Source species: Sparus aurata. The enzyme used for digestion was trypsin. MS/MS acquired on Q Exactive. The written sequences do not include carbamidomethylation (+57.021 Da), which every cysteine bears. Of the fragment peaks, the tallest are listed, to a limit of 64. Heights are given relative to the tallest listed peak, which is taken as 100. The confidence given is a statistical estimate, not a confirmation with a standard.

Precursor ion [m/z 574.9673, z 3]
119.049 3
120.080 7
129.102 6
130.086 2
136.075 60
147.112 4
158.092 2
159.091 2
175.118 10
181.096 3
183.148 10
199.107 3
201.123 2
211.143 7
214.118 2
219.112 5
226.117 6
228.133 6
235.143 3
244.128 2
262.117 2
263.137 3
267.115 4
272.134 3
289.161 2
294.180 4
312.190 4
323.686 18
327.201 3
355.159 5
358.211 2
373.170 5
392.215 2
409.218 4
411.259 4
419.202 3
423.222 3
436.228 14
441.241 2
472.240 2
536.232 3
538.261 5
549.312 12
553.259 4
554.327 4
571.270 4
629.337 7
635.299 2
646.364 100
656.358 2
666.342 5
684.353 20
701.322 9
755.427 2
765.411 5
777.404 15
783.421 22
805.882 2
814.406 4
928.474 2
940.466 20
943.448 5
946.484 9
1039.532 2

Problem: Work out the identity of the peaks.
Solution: y5+ = 646.364; immonium Y = 136.075; b7+ = 783.421; b6+ = 684.353; y7+ = 940.466; y5++ = 323.686; y6+ = 777.404; y3+ = 436.228; y4+ = 549.312; internal-PL-CO = 183.148; y1+ = 175.118; b8+ = 946.484; immonium F = 120.080; y5-NH3+ = 629.337; internal-PL = 211.143; b2-H2O+ = 226.117; b3-H2O+ = 355.159; b3+ = 373.170; b7-H2O+ = 765.411; b6-H2O+ = 666.342; internal-PTI = 312.190; b5+ = 571.270; internal-PTI-H2O = 294.180; internal-PTIV = 411.259; b5-H2O+ = 553.259; y3-NH3+ = 419.202; internal-PT = 199.107; y2-NH3+ = 272.134; internal-PT-H2O = 181.096; internal-VY-CO = 235.143; internal-VY = 263.137; y8+ = 1039.532; a7+ = 755.427; internal-FN = 262.117; b2+ = 244.128; b8-H2O+ = 928.474; y2+ = 289.161; y1-NH3+ = 158.092; a6+ = 656.358; b7++ = 392.215; internal-PLF = 358.211

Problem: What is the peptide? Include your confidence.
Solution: DKEPTIVYMPLFNR, firm

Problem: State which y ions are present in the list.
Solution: y1, y2, y3, y4, y5, y6, y7 and y8.

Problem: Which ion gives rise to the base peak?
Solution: m/z 646.364 is labelled y5+, which refers to the last 5 residues (PLFNR), charge 1+.